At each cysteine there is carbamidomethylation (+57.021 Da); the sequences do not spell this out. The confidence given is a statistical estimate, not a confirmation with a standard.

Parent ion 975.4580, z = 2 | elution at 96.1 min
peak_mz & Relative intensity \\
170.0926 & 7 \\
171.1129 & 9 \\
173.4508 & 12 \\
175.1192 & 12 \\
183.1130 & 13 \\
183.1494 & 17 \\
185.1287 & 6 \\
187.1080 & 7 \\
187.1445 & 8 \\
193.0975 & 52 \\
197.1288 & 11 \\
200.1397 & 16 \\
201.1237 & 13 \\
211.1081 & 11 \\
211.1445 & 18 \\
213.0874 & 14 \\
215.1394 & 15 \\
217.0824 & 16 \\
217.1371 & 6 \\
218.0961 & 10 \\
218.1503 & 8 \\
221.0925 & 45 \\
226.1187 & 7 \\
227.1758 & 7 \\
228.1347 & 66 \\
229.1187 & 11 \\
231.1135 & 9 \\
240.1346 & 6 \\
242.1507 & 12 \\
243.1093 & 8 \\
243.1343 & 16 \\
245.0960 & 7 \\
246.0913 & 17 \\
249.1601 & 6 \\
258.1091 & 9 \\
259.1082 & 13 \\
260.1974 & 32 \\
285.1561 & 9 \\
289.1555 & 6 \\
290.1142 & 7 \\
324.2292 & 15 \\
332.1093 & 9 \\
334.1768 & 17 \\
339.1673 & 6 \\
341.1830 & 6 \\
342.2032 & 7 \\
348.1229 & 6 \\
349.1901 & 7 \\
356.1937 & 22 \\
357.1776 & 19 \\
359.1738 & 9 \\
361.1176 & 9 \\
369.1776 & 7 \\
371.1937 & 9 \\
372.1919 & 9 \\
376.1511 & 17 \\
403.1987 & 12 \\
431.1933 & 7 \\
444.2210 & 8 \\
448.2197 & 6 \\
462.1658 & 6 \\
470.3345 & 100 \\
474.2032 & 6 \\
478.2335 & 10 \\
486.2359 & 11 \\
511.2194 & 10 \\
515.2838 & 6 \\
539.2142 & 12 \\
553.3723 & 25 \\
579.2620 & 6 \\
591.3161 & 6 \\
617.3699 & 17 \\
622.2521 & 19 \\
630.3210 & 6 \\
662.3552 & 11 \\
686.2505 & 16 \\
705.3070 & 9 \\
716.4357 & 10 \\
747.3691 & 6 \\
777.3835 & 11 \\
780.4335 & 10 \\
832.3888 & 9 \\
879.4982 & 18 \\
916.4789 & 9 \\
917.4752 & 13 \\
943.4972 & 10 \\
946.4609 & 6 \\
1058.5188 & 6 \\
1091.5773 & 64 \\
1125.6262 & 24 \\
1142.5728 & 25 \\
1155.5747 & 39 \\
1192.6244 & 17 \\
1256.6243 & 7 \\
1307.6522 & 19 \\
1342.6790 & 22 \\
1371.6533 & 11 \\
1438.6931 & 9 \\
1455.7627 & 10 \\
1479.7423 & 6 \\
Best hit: GYLNMDTPDYYM[Oxidation]PILK, very high, 99%
Mods: oxidation on M12 | Theoretical neutral mass: 1948.8951 Da | Mass error: +3.3 ppm | Matched intensity: 44% | Protein match: Peptidase S24-like protein (HMPREF0397_0467, D5RB82) | Location: 102-117 | Species: Fusobacterium nucleatum | Precursor neutral mass: 1948.901 Da
Peak assignments: 193.10 -> a(2), 221.09 -> b(2), 260.20 -> y(2), 324.23 -> int PIL, 334.18 -> b(3), 348.12 -> int MDT, 359.17 -> int LNM, 361.12 -> int NMD, 376.15 -> int PDY, 431.19 -> b(4)-NH3, 448.22 -> b(4), 462.17 -> int NMDT, 470.33 -> y(4), 474.20 -> int LNMD, 539.21 -> int PDYY, 553.37 -> y(5)-CH4SO, 579.26 -> b(5), 617.37 -> y(5), 686.25 -> int PDYYM[Oxidation], 716.44 -> y(6)-CH4SO, 780.43 -> y(6), 879.50 -> y(7)-CH4SO, 943.50 -> y(7), 1058.52 -> y(8), 1091.58 -> y(9)-CH4SO, 1155.57 -> y(9), 1192.62 -> y(10)-CH4SO, 1256.62 -> y(10), 1307.65 -> y(11)-CH4SO, 1371.65 -> y(11), 1438.69 -> y(12)-CH4SO

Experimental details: The biological material was derived from Fusobacterium nucleatum subsp. nucleatum ATCC 23726. Proteolytic enzyme: trypsin. Acquisition details: instrument Orbitrap Fusion, fragmentation HCD.